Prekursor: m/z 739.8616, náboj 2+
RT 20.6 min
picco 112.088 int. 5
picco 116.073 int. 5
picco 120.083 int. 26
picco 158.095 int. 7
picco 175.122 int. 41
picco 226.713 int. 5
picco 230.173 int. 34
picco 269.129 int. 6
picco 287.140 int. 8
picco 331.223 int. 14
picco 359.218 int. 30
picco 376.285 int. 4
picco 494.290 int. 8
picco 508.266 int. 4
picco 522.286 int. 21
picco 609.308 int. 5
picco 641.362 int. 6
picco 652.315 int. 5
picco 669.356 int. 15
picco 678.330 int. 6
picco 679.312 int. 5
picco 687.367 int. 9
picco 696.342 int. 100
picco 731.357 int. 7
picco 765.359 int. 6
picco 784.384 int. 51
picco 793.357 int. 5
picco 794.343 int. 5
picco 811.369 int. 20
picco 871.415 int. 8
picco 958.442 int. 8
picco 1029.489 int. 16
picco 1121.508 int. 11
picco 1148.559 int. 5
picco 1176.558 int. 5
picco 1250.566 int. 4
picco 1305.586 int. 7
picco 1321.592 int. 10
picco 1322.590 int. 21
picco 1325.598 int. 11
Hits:
- [+229.1629]-EYFNSTGFER (0.90)
Modifications: a TMT 6/10/11-plex tag on the N-terminus | Monoisotopic mass: 1477.7040 Da | Precursor mass error: +3.1 ppm | Share of listed intensity explained: 60% | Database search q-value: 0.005 | Source protein: Magnesium protoporphyrin IX methyltransferase, chloroplastic (CHLM, Q9SW18) | Position in protein: 95-104 | Neutral mass: 1477.709 Da
Labelled peaks: {"y1": 175.122, "y5": 609.308, "y6": 696.342, "b1": 359.218, "b2": 522.286, "b3": 669.356, "y1-17": 158.095, "y2-17": 287.140, "y6-18": 678.330, "y6-17": 679.312, "y7-17": 793.357, "a1": 331.223, "a2": 494.290, "a3": 641.362, "prec-17^2": 731.357, "immonium R-17": 112.088, "immonium F": 120.083, "cleaved tag": 230.173}

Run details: Taxon: Arabidopsis thaliana. Sample details: material: whole seedlings. Cleavage enzyme: trypsin. Spectra from Q Exactive, fragmentation method HCD.